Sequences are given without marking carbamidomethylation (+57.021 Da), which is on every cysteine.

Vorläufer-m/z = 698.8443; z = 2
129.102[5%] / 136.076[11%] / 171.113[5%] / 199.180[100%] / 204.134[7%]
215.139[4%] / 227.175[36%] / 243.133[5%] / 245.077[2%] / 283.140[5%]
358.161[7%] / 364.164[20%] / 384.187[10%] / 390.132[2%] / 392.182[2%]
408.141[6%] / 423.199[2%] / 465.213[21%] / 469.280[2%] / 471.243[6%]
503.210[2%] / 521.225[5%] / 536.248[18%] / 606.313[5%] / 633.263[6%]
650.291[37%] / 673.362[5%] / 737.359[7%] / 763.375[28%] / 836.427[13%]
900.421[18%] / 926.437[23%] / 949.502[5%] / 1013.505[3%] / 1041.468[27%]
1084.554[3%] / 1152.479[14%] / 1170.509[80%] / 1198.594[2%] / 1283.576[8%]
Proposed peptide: IIEDYLNATCGK
Confidence in the match: 99%
Could also be: none in contention
Explained intensity: 81% | Backbone bonds with an ion: 9 of 11 | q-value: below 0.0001 | Observed mass: 1395.674 Da
Annotated peaks: 129.102 [y1-H2O] | 136.076 [imm(Y)] | 199.180 [a2] | 204.134 [y2] | 215.139 [int IE-CO] | 227.175 [b2] | 243.133 [int IE] | 245.077 [int ED] | 358.161 [int IED] | 364.164 [y3] | 390.132 [int EDY-H2O] | 392.182 [int DYL] | 408.141 [int EDY] | 465.213 [y4] | 471.243 [b4] | 521.225 [int IEDY] | 536.248 [y5] | 633.263 [y6-NH3] | 650.291 [y6] | 763.375 [y7] | 926.437 [y8] | 1041.468 [y9] | 1170.509 [y10]

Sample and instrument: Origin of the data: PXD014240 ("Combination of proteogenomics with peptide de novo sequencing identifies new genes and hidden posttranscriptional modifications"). This one is from Sordaria macrospora. Sample details: strain: R19027 (wild type); genotype: wild type; genome: PRJNA391581; material: mycelium; time: 7 days; medium: BMM liquid medium; method: trypsin digestion, pH 8. The protease used was trypsin.